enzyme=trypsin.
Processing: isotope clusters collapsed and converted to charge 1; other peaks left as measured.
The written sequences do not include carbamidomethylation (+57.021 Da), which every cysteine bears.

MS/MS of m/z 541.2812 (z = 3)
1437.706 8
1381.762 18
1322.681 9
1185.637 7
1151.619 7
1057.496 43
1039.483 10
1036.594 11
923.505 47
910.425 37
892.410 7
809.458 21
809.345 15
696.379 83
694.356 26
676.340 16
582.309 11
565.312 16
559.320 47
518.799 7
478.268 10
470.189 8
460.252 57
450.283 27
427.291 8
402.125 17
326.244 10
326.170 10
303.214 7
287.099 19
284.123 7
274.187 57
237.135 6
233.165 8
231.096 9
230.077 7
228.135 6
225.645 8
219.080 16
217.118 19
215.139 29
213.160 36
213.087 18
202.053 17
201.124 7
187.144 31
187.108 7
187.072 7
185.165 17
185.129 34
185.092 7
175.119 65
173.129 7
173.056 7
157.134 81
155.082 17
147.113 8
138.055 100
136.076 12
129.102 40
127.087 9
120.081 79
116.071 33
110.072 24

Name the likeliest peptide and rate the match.
LADGNDLNLHVGEVR
Match confidence: high, 99%

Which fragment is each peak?
110.072 imm. H
157.134 a2
175.119 y1
185.129 b2
274.187 y2
287.099 DGN internal
402.125 DGND internal
460.252 y4
518.799 y9^2+
559.320 y5
696.379 y6
809.458 y7
923.505 y8
1036.594 y9
1151.619 y10
1322.681 y12
1437.706 y13

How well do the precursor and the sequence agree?
A theoretical m/z of 541.2813 puts the error at -0.1 ppm.

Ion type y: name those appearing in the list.
y1, y2, y4, y5, y6, y7, y8, y9, y10, y12 and y13.